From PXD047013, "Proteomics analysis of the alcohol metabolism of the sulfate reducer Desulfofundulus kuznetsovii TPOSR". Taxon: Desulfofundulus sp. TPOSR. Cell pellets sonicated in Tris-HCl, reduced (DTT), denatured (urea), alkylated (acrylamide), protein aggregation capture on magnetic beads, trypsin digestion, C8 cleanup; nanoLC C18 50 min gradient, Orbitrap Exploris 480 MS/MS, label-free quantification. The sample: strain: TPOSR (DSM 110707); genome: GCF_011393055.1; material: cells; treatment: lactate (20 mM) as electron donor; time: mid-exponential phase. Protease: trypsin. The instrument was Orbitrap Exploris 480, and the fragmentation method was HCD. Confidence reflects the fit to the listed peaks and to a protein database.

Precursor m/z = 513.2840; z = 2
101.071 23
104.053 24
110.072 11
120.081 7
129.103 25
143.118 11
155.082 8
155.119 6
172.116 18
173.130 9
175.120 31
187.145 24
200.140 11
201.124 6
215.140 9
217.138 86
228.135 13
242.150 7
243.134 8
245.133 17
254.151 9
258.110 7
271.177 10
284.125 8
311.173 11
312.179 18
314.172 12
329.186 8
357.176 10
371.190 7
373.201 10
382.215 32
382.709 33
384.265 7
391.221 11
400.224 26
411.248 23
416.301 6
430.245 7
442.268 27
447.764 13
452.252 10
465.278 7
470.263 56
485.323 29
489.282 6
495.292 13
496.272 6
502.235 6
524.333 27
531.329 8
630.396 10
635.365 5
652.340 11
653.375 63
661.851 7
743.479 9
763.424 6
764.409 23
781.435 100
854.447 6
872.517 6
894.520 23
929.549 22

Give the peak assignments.
175.120 y1+ +R | 312.179 y2+ +H | 411.248 y3+ +V | 524.333 y4+ +L | 653.375 y5+ +E | 781.435 y6+ +Q | 391.221 y6++ | 894.520 y7+ +L | 447.764 y7++ | 245.133 b2+ +ML | 502.235 b4+ +QE | 635.365 y5-H2O+ | 763.424 y6-H2O+ | 764.409 y6-NH3+ | 382.215 y6-H2O++ | 382.709 y6-NH3++ | 217.138 a2+ | 215.140 int(EL-CO) | 242.150 int(LQ) | 243.134 int(EL) | 258.110 int(QE) | 470.263 int(QELV) | 101.071 imm(Q) | 104.053 imm(M) | 110.072 imm(H)

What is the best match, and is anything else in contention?
MLQELVHR
Reliability: 0.99

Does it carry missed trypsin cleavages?
Missed cleavages: none.

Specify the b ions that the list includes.
b2 and b4.

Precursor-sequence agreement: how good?
Theory gives m/z 513.2817; the error is then +4.5 ppm.